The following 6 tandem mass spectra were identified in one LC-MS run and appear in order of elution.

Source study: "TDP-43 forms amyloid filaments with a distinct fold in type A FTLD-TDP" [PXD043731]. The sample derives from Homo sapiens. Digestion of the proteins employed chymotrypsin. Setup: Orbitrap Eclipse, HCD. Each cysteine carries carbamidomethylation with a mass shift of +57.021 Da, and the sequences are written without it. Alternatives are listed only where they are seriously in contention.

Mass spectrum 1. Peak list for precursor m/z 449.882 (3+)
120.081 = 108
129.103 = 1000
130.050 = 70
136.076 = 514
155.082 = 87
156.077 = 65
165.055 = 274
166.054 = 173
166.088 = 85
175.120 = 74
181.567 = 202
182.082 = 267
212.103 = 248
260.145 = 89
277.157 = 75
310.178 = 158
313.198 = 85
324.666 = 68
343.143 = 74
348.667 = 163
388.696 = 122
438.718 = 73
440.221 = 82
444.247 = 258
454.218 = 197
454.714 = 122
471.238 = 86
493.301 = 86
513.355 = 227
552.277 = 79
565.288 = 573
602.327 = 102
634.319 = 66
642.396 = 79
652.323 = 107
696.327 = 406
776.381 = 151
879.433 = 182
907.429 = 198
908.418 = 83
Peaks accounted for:
ion	m/z
y1 +Y	182.08
y2 +K	310.18
y5 +PNM	652.32
b4	444.25
b6 +HD	696.33
b6++	348.67
b8 +PN	907.43
b8++	454.22
a3	260.15
a8	879.43
int GVR	313.20
int PNM	343.14
imm. Y	136.08
Top candidate: MGVRHDPNMKY
Chance of being right: 99%
Modifications: none
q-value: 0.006
Taxon: Homo sapiens

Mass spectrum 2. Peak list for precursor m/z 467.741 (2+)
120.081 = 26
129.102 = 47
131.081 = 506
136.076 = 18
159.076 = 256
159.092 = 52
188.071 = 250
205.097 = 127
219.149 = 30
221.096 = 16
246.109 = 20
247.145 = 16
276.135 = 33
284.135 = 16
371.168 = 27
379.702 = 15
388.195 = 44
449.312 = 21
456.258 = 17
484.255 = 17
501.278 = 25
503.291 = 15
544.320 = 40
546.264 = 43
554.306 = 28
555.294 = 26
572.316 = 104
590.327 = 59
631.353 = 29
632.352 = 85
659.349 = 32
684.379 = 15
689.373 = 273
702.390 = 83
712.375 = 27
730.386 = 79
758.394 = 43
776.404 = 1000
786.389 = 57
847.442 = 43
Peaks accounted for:
ion	m/z
y1 +W	205.10
y2 +A	276.14
y5 +SRL	632.35
y6 +G	689.37
y7 +S	776.40
y8 +A	847.44
b2 +SA	159.08
b3 +S	246.11
b6 +GSR	546.26
b7 +L	659.35
b8 +A	730.39
y7-H2O	758.39
y7-H2O++	379.70
b8-H2O	712.38
a2	131.08
a7	631.35
a8	702.39
int SGSR	388.20
imm. W	159.09
Top candidate: SASGSRLAW
Chance of being right: 99%
Modifications: none
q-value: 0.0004
Taxon: Homo sapiens

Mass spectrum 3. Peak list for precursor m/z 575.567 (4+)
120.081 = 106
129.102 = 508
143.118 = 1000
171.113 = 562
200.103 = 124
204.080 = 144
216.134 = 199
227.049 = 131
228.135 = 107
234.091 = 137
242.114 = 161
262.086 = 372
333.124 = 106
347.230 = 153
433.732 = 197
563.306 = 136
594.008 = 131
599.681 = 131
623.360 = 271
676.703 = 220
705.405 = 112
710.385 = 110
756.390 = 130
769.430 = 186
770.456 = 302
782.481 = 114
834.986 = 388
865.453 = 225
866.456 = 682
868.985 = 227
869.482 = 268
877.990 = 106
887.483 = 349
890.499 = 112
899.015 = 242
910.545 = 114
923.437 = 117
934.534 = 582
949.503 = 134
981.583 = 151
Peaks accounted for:
ion	m/z
y3 +SKL	347.23
y5 +SE	563.31
y8 +PQV	887.48
y15++	834.99
y16++ +Q	899.02
y16+++	599.68
y17++ +A	934.53
y17+++	623.36
y18+++ +C	676.70
y19+++ +T	710.39
b2 +AV	171.11
b16++	868.99
y16-NH3++	890.50
a2	143.12
int AQ	200.10
int SK	216.13
int QV	228.14
int TC-CO	234.09
int TC	262.09
int TCA	333.12
b16++ 13C	869.48
Top candidate: AVTCAQEGVIRVKPQVSESKL
Chance of being right: 90%
Modifications: only the fixed ones
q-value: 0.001
Taxon: Homo sapiens

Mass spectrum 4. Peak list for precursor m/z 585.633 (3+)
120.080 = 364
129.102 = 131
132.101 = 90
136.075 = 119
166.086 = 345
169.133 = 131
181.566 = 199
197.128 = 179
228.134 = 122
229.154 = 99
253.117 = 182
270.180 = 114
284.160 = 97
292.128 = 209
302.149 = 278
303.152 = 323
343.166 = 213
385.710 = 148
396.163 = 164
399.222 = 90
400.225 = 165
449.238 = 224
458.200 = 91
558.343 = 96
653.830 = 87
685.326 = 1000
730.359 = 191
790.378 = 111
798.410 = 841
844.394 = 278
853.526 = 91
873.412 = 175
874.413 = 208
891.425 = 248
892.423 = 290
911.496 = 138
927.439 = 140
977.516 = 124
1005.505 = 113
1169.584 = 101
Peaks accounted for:
ion	m/z
y1 +F	166.09
y2 +S	253.12
y4 +PV	449.24
y7 +GSH	730.36
y8 +N	844.39
b2 +VQ	228.13
b6	685.33
b6++	343.17
b7 +I	798.41
b8 +L	911.50
b11 +NGS	1169.58
b12++ +H	653.83
int PV-CO	169.13
int PV	197.13
int PVS	284.16
int NGSH	396.16
int ARDD	458.20
imm. F	120.08
Top candidate: VQARDDILNGSHPVSF
Chance of being right: 99%
Modifications: none
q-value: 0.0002

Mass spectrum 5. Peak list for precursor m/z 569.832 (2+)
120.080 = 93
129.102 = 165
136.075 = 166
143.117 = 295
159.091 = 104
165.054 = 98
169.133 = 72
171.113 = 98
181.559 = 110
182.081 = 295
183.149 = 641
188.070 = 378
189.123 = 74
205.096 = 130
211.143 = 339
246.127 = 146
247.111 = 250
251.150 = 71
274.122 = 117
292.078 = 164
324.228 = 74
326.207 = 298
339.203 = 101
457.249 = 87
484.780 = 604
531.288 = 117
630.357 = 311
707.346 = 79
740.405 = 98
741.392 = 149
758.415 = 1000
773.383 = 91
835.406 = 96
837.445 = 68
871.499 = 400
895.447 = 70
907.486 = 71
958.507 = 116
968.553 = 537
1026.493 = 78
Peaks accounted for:
ion	m/z
y2 +GL	189.12
y5 +RDA	531.29
y6 +V	630.36
y7 +Q	758.42
y8 +I	871.50
y9 +P	968.55
y9++	484.78
b2 +GL	171.11
y7-H2O	740.41
y7-NH3	741.39
a2	143.12
int LP-CO	183.15
int LP	211.14
int LPI	324.23
int PIQ	339.20
Top candidate: GLPIQVRDAGL
Chance of being right: 99%
Modifications: none
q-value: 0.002
Taxon: Homo sapiens

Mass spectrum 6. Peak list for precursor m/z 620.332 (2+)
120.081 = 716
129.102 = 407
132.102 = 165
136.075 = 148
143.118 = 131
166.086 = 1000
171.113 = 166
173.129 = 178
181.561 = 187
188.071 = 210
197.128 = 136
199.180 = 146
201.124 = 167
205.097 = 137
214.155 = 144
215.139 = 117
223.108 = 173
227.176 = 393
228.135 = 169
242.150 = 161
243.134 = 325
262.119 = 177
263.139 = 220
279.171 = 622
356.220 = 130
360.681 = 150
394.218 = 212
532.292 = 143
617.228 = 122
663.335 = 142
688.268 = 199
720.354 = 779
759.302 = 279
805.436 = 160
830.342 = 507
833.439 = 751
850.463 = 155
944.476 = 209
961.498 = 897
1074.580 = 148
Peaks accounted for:
ion	m/z
y1 +F	166.09
y2 +L	279.17
b5	532.29
b6 +M	663.34
b7 +G	720.35
b7++	360.68
b8 +I	833.44
b9 +Q	961.50
b10 +L	1074.58
b9-NH3	944.48
int GI-CO	143.12
int GI	171.11
int IQ-CO	214.16
int IQ	242.15
imm. F	120.08
Top candidate: KFAGQMGIQLF
Chance of being right: 99%
Modifications: none
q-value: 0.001
Taxon: Homo sapiens